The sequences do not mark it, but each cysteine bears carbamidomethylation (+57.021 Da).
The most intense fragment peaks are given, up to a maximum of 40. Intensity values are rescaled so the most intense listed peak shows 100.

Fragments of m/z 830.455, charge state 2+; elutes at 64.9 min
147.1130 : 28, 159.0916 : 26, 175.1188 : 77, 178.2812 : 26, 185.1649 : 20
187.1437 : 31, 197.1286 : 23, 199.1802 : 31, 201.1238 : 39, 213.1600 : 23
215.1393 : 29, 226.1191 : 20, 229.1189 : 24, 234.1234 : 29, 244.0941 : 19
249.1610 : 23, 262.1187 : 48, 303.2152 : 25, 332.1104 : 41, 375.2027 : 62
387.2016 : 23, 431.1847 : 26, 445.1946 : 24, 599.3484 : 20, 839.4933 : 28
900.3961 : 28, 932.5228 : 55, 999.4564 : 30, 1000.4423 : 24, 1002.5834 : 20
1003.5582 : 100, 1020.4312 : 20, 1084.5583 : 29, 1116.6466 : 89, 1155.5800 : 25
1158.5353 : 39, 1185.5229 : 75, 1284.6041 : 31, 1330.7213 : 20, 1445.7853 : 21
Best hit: ITDDVIASFVVLPN[Deamidated]R
Est. probability: 99%
Other candidates: n/a
Calculated mass: 1658.8879 Da | Intensity explained: 40% | Cleavages seen: 9 of 14 | Neutral mass: 1658.895 Da
Fragment assignments:
147.1130 : 28 "?", 159.0916 : 26 "?", 175.1188 : 77 "y1+", 178.2812 : 26 "?", 185.1649 : 20 "?"
187.1437 : 31 "a2+", 197.1286 : 23 "b2-H2O+", 199.1802 : 31 "?", 201.1238 : 39 "?", 213.1600 : 23 "?"
215.1393 : 29 "b2+", 226.1191 : 20 "?", 229.1189 : 24 "?", 234.1234 : 29 "?", 244.0941 : 19 "?"
249.1610 : 23 "?", 262.1187 : 48 "?", 303.2152 : 25 "?", 332.1104 : 41 "int(TDD)", 375.2027 : 62 "?"
387.2016 : 23 "y3+", 431.1847 : 26 "?", 445.1946 : 24 "b4+", 599.3484 : 20 "y5+", 839.4933 : 28 "?"
900.3961 : 28 "?", 932.5228 : 55 "y8+", 999.4564 : 30 "?", 1000.4423 : 24 "?", 1002.5834 : 20 "?"
1003.5582 : 100 "y9+", 1020.4312 : 20 "?", 1084.5583 : 29 "?", 1116.6466 : 89 "y10+", 1155.5800 : 25 "?"
1158.5353 : 39 "?", 1185.5229 : 75 "?", 1284.6041 : 31 "?", 1330.7213 : 20 "y12+", 1445.7853 : 21 "y13+"

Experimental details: Sample details: organism: Pseudodiploria clivosa; material: coral nubbin (tissue with skeleton). enzyme=trypsin. The data come from Orbitrap Fusion Lumos.